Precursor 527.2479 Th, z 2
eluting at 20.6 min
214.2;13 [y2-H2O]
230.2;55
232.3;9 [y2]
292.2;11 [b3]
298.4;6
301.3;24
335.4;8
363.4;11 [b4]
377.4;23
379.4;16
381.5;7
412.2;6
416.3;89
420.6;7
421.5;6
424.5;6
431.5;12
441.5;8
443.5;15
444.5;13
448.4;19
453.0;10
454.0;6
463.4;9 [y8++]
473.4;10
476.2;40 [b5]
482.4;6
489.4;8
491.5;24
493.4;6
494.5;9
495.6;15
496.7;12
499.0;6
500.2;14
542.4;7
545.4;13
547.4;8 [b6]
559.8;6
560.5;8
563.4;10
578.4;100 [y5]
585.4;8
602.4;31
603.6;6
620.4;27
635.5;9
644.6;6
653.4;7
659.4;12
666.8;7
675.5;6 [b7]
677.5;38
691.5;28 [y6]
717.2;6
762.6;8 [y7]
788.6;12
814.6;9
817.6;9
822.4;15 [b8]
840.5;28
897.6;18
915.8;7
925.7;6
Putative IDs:
* AGYALAQM(+15.99)GR (confidence 0.99)
Elemental formula: C44H72N14O14S
Intensity explained: 26%
Cleavages seen: 7 of 9
Taxon: Homo sapiens
Peptide ends: one end was not made by the enzyme

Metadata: The sample was taken from Homo sapiens. Sample conditions: material: cerebrospinal fluid; clinical group: pneumococcal meningitis; time: hospital admission, before antibiotics. Protein digestion was performed with trypsin. Setup: LTQ Orbitrap, CID. Fragment tolerance: 0.5 m/z.